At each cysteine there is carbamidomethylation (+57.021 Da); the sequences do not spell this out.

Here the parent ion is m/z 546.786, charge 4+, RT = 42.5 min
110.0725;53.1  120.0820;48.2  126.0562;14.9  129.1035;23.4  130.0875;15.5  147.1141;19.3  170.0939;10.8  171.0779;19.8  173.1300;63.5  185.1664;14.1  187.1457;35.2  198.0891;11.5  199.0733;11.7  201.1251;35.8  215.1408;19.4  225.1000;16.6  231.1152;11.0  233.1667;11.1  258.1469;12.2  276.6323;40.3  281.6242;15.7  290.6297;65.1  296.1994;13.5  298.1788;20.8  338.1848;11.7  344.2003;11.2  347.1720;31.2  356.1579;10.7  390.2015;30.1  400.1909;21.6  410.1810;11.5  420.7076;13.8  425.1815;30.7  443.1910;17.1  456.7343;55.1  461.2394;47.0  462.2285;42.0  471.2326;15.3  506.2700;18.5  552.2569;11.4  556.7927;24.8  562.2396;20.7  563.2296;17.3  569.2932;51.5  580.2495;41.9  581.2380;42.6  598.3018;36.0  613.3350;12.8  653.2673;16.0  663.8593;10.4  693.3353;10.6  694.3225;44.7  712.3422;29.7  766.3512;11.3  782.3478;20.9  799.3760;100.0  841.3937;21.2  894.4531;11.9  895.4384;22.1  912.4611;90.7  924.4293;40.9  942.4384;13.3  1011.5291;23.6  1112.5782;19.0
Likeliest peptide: QSSASHLFTLTVLSNHANEK
Certainty: very high, 99%
Other contenders: none
PTMs: none; Elemental formula: C94H150N28O32; Matched intensity: 75%; Bond coverage: 11 of 19; Source protein: Rho guanine nucleotide exchange factor 26 (ARHGEF26, Q96DR7); Stretches of unproven order: Q1-F8, N18-E19
Peak annotations: 799.3760 = y7, 912.4611 = y8, 290.6297 = b6-H2O++, 173.1300 = int TV-CO, 456.7343 = y8++, 110.0725 = immonium H, 120.0820 = immonium F, 461.2394 = y4, 694.3225 = b7-NH3, 581.2380 = b6-NH3, 580.2495 = b6-H2O, 598.3018 = y5, 201.1251 = int TV, 187.1457 = int TL-CO, 347.1720 = b7-H2O++, 390.2015 = y3, 712.3422 = y6, 556.7927 = y10++, 1011.5291 = y9, 129.1035 = y1-H2O, 895.4384 = y8-NH3, 400.1909 = y7++, 841.3937 = b8-NH3, 782.3478 = y7-NH3, 215.1408 = int TL, 147.1141 = y1, 1112.5782 = y10, 506.2700 = y9++, 443.1910 = b5-H2O, 225.1000 = int SH, 130.0875 = y1-NH3, 471.2326 = b9-H2O++, 420.7076 = b8-H2O++, 942.4384 = b9-NH3, 613.3350 = y11++, 258.1469 = y2-H2O, 894.4531 = y8-H2O, 199.0733 = b2-NH3, 338.1848 = int SHL, 410.1810 = int SNHA, 198.0891 = b2-H2O, 356.1579 = b4-H2O, 693.3353 = b7-H2O, 663.8593 = y12++

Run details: Sample organism: Homo sapiens. The proteins had been digested by trypsin. Fragmentation: HCD.